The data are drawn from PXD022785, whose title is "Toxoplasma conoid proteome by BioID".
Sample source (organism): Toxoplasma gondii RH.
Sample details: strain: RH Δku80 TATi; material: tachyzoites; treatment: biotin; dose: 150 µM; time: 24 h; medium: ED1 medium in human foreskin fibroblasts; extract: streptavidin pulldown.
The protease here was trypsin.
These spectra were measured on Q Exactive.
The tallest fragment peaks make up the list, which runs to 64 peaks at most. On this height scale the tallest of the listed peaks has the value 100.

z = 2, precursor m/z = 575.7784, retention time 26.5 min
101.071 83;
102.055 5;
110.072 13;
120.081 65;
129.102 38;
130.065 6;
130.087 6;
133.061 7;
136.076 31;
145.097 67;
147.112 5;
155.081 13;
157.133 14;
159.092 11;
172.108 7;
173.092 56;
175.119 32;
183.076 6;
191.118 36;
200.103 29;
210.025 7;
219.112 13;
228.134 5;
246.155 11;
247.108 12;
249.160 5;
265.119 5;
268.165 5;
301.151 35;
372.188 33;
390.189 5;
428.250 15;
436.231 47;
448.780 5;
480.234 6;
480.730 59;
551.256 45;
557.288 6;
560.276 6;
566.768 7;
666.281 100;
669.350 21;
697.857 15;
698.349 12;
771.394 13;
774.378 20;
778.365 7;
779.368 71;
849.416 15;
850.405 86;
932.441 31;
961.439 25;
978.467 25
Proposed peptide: TAQAIN(deam)DFNR
Assignment confidence: confident, 99%
Modifications: deamidation on N6 | Molecular formula: C48H75N15O18 | Precursor mass error: +0.7 ppm | Share of listed intensity explained: 68% | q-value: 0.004 | Residues the ladder does not order: T1-A2, F8-N9
Fragment annotation: {"y5": 666.281, "y7": 850.405, "Q immonium": 101.071, "y6": 779.368, "a2": 145.097, "F immonium": 120.081, "y8-H2O++": 480.730, "b2": 173.092, "y3": 436.231, "y4": 551.256, "b3": 301.151, "b4": 372.188, "y1": 175.119, "int(AQ)": 200.103, "y8-NH3": 961.439, "y8": 978.467, "b2-H2O": 155.081, "precursor-H2O++": 566.768, "int(AQ-CO)": 172.108, "y6++": 390.189}